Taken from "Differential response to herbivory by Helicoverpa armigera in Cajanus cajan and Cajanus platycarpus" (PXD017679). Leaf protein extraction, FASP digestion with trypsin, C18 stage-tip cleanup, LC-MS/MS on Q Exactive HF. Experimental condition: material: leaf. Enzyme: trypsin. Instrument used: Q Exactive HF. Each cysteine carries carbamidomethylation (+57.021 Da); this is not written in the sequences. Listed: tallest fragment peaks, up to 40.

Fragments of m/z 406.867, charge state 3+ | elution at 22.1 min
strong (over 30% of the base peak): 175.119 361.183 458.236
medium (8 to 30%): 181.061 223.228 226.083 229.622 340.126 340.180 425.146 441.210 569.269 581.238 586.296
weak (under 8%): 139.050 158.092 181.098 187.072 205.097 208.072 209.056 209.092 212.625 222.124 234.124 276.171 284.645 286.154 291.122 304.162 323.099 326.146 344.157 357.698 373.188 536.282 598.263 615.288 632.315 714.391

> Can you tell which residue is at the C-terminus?
R (arginine).

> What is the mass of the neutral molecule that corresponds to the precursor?
1217.579 Da, the result of (m/z minus 1.00728) times 3.

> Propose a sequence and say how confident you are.
1. ENNFKQPGER: 99%

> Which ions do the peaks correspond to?
458.236 y4; 175.119 y1; 361.183 y3; 569.269 y5-NH3; 340.126 b3-H2O; 586.296 y5; 229.622 y4 2+; 441.210 y4-NH3; 226.083 b2-H2O; 158.092 y1-NH3; 714.391 y6; 276.171 internal FK; 284.645 y5-H2O 2+; 304.162 y2; 181.098 y3 2+; 286.154 y2-H2O; 357.698 y6 2+; 187.072 internal GE; 344.157 y3-NH3; 615.288 b5-H2O

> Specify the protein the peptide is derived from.
Catalase (KK1_011456, A0A151TDV4), residues 453 to 462 (shared; other genes: 1).

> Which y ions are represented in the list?
y1, y2, y3, y4, y5 and y6.